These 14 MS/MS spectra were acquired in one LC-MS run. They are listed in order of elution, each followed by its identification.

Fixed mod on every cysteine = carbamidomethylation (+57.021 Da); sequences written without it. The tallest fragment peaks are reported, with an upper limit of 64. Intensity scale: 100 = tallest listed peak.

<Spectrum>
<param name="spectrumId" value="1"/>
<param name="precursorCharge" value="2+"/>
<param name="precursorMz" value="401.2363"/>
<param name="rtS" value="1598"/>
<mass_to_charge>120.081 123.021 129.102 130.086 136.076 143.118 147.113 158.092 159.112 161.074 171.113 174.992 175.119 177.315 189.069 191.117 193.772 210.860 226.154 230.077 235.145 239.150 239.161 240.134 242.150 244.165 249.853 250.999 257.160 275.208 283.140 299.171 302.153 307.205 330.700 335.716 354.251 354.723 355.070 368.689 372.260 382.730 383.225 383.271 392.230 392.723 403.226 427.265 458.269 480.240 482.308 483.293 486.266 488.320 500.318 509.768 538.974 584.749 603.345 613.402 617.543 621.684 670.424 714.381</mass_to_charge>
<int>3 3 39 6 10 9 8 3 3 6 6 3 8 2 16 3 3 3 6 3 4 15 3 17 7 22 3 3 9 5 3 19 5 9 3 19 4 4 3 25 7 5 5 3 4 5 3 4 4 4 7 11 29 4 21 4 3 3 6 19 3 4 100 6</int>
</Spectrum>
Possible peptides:
  MGLQKPK (high, 99%)
Chemical formula: C35H64N10O9S | Matched intensity: 63% | Bonds covered: 6 of 6 | Source protein: Glycolipid 2-alpha-mannosyltransferase 2 (MNT2, P46592)
Fragment assignments: y1-H2O 129.102; y1-NH3 130.086; int(GL-CO) 143.118; y1 147.113; a2 161.074; int(GL) 171.113; b2 189.069; y2-H2O 226.154; y4-NH3++ 242.150; y2 244.165; int(QK) 257.160; int(GLQ) 299.171; b3 302.153; y5++ 307.205; y6++ 335.716; y3-H2O 354.251; y3 372.260; parent-H2O++ 392.230; parent-NH3++ 392.723; int(GLQK) 427.265; y4-H2O 482.308; y4-NH3 483.293; y4 500.318; y5 613.402; y6 670.424
Further peaks fit a co-eluting peptide: LRSEIDNVKK/3 at m/z 401.23, with y2 275.208; b4 486.266; y4 488.320; y5 603.345; b6 714.381

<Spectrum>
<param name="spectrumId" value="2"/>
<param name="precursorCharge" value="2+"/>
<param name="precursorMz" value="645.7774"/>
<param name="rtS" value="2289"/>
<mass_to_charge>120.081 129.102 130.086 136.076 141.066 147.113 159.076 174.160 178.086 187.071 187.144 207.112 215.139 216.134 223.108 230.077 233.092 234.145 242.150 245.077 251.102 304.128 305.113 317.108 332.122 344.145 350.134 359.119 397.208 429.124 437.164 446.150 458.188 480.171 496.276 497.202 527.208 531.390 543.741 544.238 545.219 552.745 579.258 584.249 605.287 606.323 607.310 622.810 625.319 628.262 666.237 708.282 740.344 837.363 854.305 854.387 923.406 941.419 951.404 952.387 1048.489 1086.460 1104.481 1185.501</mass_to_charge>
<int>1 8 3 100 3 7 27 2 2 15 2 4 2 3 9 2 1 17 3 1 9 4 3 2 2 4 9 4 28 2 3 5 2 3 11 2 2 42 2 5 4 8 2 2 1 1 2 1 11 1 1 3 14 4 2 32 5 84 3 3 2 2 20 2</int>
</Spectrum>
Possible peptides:
  DAYSNDEVYSK (high, 99%)
Chemical formula: C55H79N13O23 | Matched intensity: 82% | Bonds covered: 9 of 10
Fragment assignments: y1-H2O 129.102; y1-NH3 130.086; Y immonium 136.076; y1 147.113; a2 159.076; b2 187.071; y2-H2O 216.134; int(YS-CO) 223.108; int(ND) 230.077; int(YS-H2O) 233.092; y2 234.145; int(DE) 245.077; int(YS) 251.102; int(SND) 317.108; b3-H2O 332.122; int(DEV) 344.145; b3 350.134; int(NDE) 359.119; y3 397.208; b4 437.164; int(SNDE) 446.150; int(NDEV) 458.188; int(YSND) 480.171; y4 496.276; y9-H2O++ 543.741; y9-NH3++ 544.238; y9++ 552.745; y10-H2O++ 579.258; y5-H2O 607.310; y5 625.319; b6 666.237; y6 740.344; y7-NH3 837.363; y7 854.387; y8-H2O 923.406; y8 941.419; y9 1104.481

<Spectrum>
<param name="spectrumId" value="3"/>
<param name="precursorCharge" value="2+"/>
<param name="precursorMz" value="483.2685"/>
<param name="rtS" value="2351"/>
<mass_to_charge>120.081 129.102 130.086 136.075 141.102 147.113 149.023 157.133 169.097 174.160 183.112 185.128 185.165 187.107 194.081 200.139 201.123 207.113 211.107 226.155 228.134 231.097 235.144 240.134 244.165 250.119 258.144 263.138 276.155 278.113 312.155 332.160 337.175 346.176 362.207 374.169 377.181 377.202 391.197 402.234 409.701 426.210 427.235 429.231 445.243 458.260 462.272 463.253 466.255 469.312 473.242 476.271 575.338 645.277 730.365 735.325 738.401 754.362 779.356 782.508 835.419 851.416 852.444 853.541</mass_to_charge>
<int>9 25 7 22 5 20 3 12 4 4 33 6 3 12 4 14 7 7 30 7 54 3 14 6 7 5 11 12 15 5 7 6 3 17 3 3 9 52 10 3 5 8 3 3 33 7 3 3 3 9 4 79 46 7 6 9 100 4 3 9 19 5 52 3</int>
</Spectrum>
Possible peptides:
  LNYVVTEK (high, 99%)
Chemical formula: C44H72N10O14 | Matched intensity: 74% | Bonds covered: 7 of 7 | Source protein: Cysteine proteinase 1, mitochondrial (LAP3, Q5A6L5)
Fragment assignments: y1-H2O 129.102; y1-NH3 130.086; Y immonium 136.075; y1 147.113; int(VT-H2O) 183.112; a2 200.139; int(VT) 201.123; b2-NH3 211.107; b2 228.134; int(TE) 231.097; int(YV-CO) 235.144; int(NY-CO) 250.119; y2-H2O 258.144; int(YV) 263.138; y2 276.155; int(NY) 278.113; int(YVV) 362.207; b3-NH3 374.169; int(NYV) 377.181; y3 377.202; b3 391.197; int(VVTE) 429.231; y4-H2O 458.260; int(YVVT) 463.253; b4-NH3 473.242; y4 476.271; y5 575.338; y6 738.401; y7-NH3 835.419; y7 852.444

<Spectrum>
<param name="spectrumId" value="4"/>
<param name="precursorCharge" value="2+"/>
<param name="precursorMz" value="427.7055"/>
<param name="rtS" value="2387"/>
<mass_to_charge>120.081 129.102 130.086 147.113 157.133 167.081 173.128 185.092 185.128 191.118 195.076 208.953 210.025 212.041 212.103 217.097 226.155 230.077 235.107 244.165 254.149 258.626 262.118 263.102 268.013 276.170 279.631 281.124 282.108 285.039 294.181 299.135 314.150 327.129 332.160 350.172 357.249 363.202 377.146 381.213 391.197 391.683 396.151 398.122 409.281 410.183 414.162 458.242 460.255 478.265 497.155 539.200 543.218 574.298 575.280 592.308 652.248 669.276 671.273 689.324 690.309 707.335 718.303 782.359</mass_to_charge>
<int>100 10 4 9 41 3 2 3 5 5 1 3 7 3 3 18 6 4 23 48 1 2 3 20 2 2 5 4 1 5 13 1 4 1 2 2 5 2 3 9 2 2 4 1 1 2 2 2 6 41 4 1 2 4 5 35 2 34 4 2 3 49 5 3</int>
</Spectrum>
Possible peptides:
  FDNPSFK (high, 99%)
Chemical formula: C40H55N9O12 | Matched intensity: 61% | Bonds covered: 6 of 6 | Source protein: Crh-like protein CRH11 (CRH11, Q5AFA2)
Fragment assignments: F immonium 120.081; y1-H2O 129.102; y1-NH3 130.086; y1 147.113; int(PS-H2O) 167.081; int(PS) 185.092; int(NP) 212.103; int(DN) 230.077; a2 235.107; b2 263.102; y2-H2O 276.170; int(NPS-H2O) 281.124; y2 294.181; int(NPS) 299.135; int(PSF-H2O) 314.150; int(DNP) 327.129; int(PSF) 332.160; y3-H2O 363.202; b3 377.146; y3 381.213; int(DNPS) 414.162; y4-H2O 460.255; y4 478.265; b5-H2O 543.218; y5-H2O 574.298; y5-NH3 575.280; y5 592.308; y6-H2O 689.324; y6-NH3 690.309; y6 707.335

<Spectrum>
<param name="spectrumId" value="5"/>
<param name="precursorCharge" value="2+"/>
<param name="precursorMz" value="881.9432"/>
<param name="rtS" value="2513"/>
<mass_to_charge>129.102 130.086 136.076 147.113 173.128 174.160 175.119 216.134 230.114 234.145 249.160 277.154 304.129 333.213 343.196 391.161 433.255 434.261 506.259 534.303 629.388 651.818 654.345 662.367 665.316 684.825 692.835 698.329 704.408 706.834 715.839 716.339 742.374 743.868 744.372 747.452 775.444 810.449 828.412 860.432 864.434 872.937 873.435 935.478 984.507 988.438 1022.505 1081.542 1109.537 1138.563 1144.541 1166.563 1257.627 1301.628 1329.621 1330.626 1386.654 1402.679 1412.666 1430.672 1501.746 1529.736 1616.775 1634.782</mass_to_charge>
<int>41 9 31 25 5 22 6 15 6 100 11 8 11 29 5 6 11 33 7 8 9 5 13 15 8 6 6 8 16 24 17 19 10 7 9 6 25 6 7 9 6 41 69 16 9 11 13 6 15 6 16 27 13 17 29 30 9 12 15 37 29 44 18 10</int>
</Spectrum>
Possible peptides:
  RYLTQLCSSGYTVSK (high, 99%)
Chemical formula: C76H123N21O25S | Matched intensity: 82% | Bonds covered: 12 of 14 | Source protein: pH-regulated antigen PRA1 (PRA1, P87020)
Fragment assignments: y1-H2O 129.102; y1-NH3 130.086; Y immonium 136.076; y1 147.113; y2-H2O 216.134; int(TQ) 230.114; y2 234.145; int(YL-CO) 249.160; int(YL) 277.154; y3 333.213; int(LTQ) 343.196; b3 433.255; y4 434.261; int(YLTQ) 506.259; b4 534.303; y6 654.345; b5 662.367; b11++ 665.316; b12-H2O++ 706.834; b12++ 715.839; b12++ 13C 716.339; a6 747.452; b6 775.444; y8 828.412; parent-H2O++ 872.937; parent-NH3++ 873.435; b7 935.478; y9 988.438; b8 1022.505; a9 1081.542; b9 1109.537; a10 1138.563; b10 1166.563; a11 1301.628; b11 1329.621; y12 1330.626; a12 1402.679; b12-H2O 1412.666; b12 1430.672; a13 1501.746; b13 1529.736; b14 1616.775

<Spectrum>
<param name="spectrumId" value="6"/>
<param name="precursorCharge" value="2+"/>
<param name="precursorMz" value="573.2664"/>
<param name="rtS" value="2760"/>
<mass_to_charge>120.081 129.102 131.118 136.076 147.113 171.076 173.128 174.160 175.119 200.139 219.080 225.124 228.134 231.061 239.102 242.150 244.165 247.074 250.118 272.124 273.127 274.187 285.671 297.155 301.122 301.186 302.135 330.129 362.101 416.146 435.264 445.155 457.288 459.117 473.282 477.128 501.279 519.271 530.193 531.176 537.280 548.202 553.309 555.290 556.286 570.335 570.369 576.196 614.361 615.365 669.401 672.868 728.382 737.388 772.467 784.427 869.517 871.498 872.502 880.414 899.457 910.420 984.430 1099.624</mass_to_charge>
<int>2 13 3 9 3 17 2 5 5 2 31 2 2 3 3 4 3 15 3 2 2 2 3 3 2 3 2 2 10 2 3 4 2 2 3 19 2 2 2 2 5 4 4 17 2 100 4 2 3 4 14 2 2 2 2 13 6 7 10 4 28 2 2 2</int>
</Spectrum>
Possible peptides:
  DMDDVPAQVR (high, 99%)
Chemical formula: C46H76N14O18S | Matched intensity: 61% | Bonds covered: 7 of 9 | Source protein: Coi1p (COI1, Q5A799)
Fragment assignments: y1 175.119; int(QV-CO) 200.139; a2 219.080; int(QV) 228.134; int(DD) 231.061; b2 247.074; y2 274.187; y5++ 285.671; int(PAQ) 297.155; int(DDV) 330.129; b3 362.101; b4-H2O 459.117; y4 473.282; b4 477.128; a5 548.202; y5-NH3 553.309; y5 570.335; b5 576.196; y6 669.401; y7 784.427; y8 899.457

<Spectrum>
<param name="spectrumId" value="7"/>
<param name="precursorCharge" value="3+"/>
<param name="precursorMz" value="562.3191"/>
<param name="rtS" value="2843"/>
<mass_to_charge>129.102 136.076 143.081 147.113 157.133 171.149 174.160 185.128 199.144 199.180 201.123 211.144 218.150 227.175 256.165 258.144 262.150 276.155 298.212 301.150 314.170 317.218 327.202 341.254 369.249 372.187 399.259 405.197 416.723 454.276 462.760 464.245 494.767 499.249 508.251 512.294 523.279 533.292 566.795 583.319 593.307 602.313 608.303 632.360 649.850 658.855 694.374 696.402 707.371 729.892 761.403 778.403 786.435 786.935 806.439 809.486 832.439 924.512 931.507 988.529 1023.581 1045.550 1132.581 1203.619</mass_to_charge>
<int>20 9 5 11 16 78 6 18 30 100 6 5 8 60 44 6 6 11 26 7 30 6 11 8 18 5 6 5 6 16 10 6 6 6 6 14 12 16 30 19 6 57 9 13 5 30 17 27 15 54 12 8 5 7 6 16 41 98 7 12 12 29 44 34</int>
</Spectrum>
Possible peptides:
  LLAAIASGGVAEVKEEK (high, 99%)
Chemical formula: C74H129N19O25 | Matched intensity: 66% | Bonds covered: 16 of 16 | Source protein: Glutamate decarboxylase (GAD1, A0A1D8PF79)
Fragment assignments: y1-H2O 129.102; int(AA) 143.081; y1 147.113; int(LA-CO) 157.133; int(LA) 185.128; a2 199.180; b2 227.175; int(LAA) 256.165; y2-H2O 258.144; y2 276.155; b3 298.212; int(SGGV) 301.150; int(AAIA) 327.202; a4 341.254; b4 369.249; y3 405.197; y7++ 416.723; y9++ 494.767; y10++ 523.279; y4 533.292; y11++ 566.795; y12-H2O++ 593.307; y12++ 602.313; y5 632.360; y13-H2O++ 649.850; y13++ 658.855; y14++ 694.374; b15-H2O++ 696.402; y15++ 729.892; y6 761.403; y16++ 786.435; y16++ 13C 786.935; y7 832.439; y8 931.507; y9 988.529; y10 1045.550; y11 1132.581; y12 1203.619
Further peaks fit a co-eluting peptide: VVDLLEHVAK/2 at m/z 561.83, with b2 199.144; y2 218.150; b3 314.170; y3 317.218; y4 454.276; y5 583.319; b7 806.439; y7 809.486; y8 924.512; y9 1023.581

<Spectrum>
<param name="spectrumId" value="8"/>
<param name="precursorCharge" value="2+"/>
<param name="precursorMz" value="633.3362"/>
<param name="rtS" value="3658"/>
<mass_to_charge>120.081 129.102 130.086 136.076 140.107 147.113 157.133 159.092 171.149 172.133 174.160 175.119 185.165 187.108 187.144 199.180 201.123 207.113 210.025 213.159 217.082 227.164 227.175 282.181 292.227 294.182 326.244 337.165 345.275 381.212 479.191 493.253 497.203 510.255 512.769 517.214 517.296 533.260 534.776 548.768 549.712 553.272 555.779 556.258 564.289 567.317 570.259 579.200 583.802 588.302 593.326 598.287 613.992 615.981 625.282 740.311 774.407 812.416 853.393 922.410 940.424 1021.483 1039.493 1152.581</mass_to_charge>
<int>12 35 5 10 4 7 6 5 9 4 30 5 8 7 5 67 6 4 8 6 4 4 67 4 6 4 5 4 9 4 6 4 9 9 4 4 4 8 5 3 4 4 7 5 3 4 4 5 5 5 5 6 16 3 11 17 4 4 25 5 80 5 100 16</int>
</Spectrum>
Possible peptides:
  ILVSLDDESFK (high, 99%)
Chemical formula: C57H92N12O20 | Matched intensity: 67% | Bonds covered: 10 of 10 | Source protein: valine--tRNA ligase (VAS1, A0A1D8PHR0)
Fragment assignments: F immonium 120.081; y1-H2O 129.102; y1-NH3 130.086; y1 147.113; int(LV-CO) 185.165; int(VS) 187.108; a2 199.180; int(SL) 201.123; int(LV) 213.159; int(ES) 217.082; b2 227.175; y2 294.182; b3 326.244; y3 381.212; y4 510.255; y5 625.282; y6 740.311; y7 853.393; y8-H2O 922.410; y8 940.424; y9-H2O 1021.483; y9 1039.493; y10 1152.581

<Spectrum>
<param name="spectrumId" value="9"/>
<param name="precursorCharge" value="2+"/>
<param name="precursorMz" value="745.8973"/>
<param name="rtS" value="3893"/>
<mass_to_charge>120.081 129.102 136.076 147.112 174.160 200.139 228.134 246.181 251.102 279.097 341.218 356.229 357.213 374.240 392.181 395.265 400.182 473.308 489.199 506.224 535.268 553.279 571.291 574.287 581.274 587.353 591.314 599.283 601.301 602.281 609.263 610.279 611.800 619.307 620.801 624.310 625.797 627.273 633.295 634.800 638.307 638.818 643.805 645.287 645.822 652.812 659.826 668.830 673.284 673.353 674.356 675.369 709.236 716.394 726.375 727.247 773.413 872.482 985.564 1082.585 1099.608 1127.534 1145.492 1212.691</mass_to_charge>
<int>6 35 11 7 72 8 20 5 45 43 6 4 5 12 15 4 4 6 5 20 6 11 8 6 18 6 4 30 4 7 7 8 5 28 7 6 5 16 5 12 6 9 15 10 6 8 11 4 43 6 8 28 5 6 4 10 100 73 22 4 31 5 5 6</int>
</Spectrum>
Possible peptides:
  DYLNLVGENVQVK (high, 99%)
Chemical formula: C66H107N17O22 | Matched intensity: 57% | Bonds covered: 11 of 12 | Source protein: Ferroxidase (FET34, A0A1D8PPC9)
Fragment assignments: y1-H2O 129.102; Y immonium 136.076; y1 147.112; int(LN-CO) 200.139; int(LN) 228.134; y2 246.181; a2 251.102; b2 279.097; int(LNL) 341.218; y3-H2O 356.229; y3-NH3 357.213; y3 374.240; b3 392.181; int(VGEN) 400.182; y4 473.308; b4-NH3 489.199; b4 506.224; y5 587.353; a5 591.314; b5-H2O 601.301; b5-NH3 602.281; b5 619.307; y6 716.394; y7 773.413; y8 872.482; y9 985.564; y10-NH3 1082.585; y10 1099.608; y11 1212.691

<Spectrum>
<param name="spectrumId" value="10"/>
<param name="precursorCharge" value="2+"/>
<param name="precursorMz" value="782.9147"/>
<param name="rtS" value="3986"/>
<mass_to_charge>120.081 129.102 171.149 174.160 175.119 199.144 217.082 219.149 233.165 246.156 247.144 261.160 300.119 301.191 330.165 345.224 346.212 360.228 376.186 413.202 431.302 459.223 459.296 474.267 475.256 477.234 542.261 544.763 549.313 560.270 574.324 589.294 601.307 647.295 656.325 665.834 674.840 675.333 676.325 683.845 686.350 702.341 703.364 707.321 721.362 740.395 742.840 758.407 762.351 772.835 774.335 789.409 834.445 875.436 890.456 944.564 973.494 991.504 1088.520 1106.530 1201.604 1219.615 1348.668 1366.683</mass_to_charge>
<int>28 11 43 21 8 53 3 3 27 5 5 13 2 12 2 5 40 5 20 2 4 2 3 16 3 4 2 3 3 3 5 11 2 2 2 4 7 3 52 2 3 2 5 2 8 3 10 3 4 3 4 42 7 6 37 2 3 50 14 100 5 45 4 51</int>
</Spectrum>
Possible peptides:
  VVFLDTTISDEVAR (high, 99%)
Chemical formula: C69H113N17O24 | Matched intensity: 85% | Bonds covered: 12 of 13 | Source protein: Protein OS-9 homolog (YOS9, Q5ACR4)
Fragment assignments: F immonium 120.081; a2 171.149; y1 175.119; b2 199.144; int(DT) 217.082; int(VF-CO) 219.149; int(FL-CO) 233.165; y2 246.156; int(VF) 247.144; int(FL) 261.160; int(LDT) 330.165; y3 345.224; b3 346.212; int(VFL) 360.228; int(FLD) 376.186; a4 431.302; b4 459.296; y4 474.267; int(VFLD) 475.256; int(FLDT) 477.234; y10-H2O++ 544.763; b5 574.324; y5 589.294; y11-H2O++ 601.307; y12-H2O++ 674.840; y12-NH3++ 675.333; y6 676.325; y12++ 683.845; b7-H2O 758.407; y7 789.409; y8 890.456; y9-H2O 973.494; y9 991.504; y10-H2O 1088.520; y10 1106.530; y11-H2O 1201.604; y11 1219.615; y12-H2O 1348.668; y12 1366.683

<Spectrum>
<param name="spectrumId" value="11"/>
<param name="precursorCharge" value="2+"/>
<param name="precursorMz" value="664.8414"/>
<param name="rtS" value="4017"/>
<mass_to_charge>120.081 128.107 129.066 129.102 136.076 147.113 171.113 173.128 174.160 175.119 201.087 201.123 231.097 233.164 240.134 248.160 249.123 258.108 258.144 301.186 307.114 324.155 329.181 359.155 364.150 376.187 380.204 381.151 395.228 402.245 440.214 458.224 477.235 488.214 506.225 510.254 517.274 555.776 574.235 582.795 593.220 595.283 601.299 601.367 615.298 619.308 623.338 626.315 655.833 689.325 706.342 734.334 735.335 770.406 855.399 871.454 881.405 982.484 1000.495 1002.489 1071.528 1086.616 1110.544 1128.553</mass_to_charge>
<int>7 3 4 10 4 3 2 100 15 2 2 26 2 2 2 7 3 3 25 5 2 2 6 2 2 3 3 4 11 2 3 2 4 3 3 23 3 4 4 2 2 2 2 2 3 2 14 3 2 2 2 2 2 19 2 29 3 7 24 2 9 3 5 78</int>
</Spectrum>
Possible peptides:
  SLGAETFIDFTK (high, 99%)
Chemical formula: C61H93N13O20 | Matched intensity: 84% | Bonds covered: 10 of 11 | Source protein: Alcohol dehydrogenase 2 (ADH2, O94038)
Fragment assignments: F immonium 120.081; int(GA) 129.066; y1-H2O 129.102; y1 147.113; int(LG) 171.113; a2 173.128; int(AE) 201.087; b2 201.123; int(ET) 231.097; b3-H2O 240.134; y2 248.160; int(TF) 249.123; int(GAE) 258.108; b3 258.144; a4 301.186; b4 329.181; int(GAET) 359.155; int(DFT) 364.150; int(FID) 376.187; y3 395.228; b5-H2O 440.214; b5 458.224; int(TFID) 477.235; y4 510.254; y10-H2O++ 555.776; y5 623.338; parent-H2O++ 655.833; b7 706.342; y6 770.406; y7 871.454; y8-H2O 982.484; y8 1000.495; y9 1071.528; y10-H2O 1110.544; y10 1128.553

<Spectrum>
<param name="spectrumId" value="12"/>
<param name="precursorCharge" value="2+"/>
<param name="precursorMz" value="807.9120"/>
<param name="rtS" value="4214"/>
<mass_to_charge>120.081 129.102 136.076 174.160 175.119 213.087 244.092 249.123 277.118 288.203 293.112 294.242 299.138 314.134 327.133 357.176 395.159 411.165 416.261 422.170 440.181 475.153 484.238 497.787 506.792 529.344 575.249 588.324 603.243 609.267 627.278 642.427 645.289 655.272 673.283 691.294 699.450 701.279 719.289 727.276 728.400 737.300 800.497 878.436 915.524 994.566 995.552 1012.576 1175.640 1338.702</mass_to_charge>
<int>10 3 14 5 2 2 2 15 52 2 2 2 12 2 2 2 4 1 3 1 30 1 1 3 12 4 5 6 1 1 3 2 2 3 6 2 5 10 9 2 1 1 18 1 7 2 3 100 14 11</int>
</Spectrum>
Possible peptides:
  FEYYPDTGILQLR (high, 99%)
Chemical formula: C76H111N17O22 | Matched intensity: 85% | Bonds covered: 11 of 12 | Source protein: Hyphally regulated cell wall protein 1 (HYR1, Q5AL03)
Fragment assignments: F immonium 120.081; Y immonium 136.076; y1 175.119; int(PD) 213.087; a2 249.123; b2 277.118; y2 288.203; int(EY) 293.112; int(YY-CO) 299.138; int(PDT) 314.134; int(YY) 327.133; y3 416.261; b3-H2O 422.170; b3 440.181; int(PDTGI) 484.238; y9-H2O++ 497.787; y9++ 506.792; y4 529.344; a4 575.249; y10++ 588.324; b4 603.243; y5 642.427; y6 699.450; y7 800.497; y8 915.524; y9-H2O 994.566; y9-NH3 995.552; y9 1012.576; y10 1175.640; y11 1338.702

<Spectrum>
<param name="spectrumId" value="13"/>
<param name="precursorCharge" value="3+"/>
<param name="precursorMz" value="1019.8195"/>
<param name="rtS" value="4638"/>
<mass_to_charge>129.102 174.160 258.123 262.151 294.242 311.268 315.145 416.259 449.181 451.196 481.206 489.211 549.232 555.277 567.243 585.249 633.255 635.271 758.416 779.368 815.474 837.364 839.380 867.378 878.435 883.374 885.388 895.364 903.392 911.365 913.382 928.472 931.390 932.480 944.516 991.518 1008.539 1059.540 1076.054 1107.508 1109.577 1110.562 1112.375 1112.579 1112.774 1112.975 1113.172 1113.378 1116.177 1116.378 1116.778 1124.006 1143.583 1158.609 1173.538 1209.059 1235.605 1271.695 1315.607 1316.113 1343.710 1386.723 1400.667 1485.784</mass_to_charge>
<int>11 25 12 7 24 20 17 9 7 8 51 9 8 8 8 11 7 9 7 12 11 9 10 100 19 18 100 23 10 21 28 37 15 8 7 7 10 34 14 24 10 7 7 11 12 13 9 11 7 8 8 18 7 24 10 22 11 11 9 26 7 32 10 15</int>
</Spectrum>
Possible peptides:
  AWGINVAVYEAFDEAWKPDTSGTSSVEK (fairly high, 90%)
Chemical formula: C138H201N33O46 | Matched intensity: 16% | Bonds covered: 8 of 27 | Source protein: Glucan 1,3-beta-glucosidase BGL2 (BGL2, Q5AMT2)
Fragment assignments: y1-H2O 129.102; b2 258.123; b3 315.145; y11 1107.508; y20++ 1124.006; y21++ 1173.538; y22++ 1209.059; y12 1235.605; y24++ 1315.607; y24++ 13C 1316.113; y26++ 1400.667

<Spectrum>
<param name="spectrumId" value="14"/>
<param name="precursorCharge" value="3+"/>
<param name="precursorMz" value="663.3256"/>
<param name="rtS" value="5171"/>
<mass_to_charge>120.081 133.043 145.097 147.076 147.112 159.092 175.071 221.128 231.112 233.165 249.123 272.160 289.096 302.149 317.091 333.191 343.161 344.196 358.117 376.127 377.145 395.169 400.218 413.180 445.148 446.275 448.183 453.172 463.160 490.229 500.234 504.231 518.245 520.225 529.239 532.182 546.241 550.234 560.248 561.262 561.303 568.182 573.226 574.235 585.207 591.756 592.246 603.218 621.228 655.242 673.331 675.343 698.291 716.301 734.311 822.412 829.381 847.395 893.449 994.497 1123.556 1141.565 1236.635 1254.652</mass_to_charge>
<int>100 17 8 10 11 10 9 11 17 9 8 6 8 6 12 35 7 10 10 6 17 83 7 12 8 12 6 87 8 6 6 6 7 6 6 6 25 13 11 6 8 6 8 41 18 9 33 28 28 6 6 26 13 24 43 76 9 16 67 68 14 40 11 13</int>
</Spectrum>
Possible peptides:
  SSCGASAILFTAFNDLWK (high, 99%)
Chemical formula: C90H134N22O27S | Matched intensity: 64% | Bonds covered: 13 of 17 | Source protein: Cell surface mannoprotein MP65 (MP65, Q59XX2)
Fragment assignments: F immonium 120.081; C(cam) immonium 133.043; a2 147.076; y1 147.112; W immonium 159.092; b2 175.071; int(FT-CO) 221.128; int(FT-H2O) 231.112; int(FT) 249.123; int(SAI) 272.160; int(CGA) 289.096; b3-H2O 317.091; y2 333.191; int(NDL) 343.161; int(SCGA) 376.127; int(FND) 377.145; b5-H2O 445.148; y3 446.275; int(AFND) 448.183; b5 463.160; int(FNDL) 490.229; int(NDLW) 529.239; b6-H2O 532.182; y4 561.303; b7-H2O 603.218; b7 621.228; y5 675.343; b8-H2O 716.301; b8 734.311; y6 822.412; b9-H2O 829.381; b9 847.395; y7 893.449; y8 994.497; y9-H2O 1123.556; y9 1141.565; y10-H2O 1236.635; y10 1254.652

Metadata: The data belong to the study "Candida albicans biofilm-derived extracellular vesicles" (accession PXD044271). Source species: Candida albicans. Proteomic identification of proteins carried by extracellular vesicles isolated from 48-h biofilms of Candida albicans, used to study the vesicles' roles in caspofungin tolerance, biofilm detachment and proteolytic activity. The deposited run covers vesicles from strain SC5314. Digestion enzyme: trypsin. Spectra were acquired on Q Exactive HF.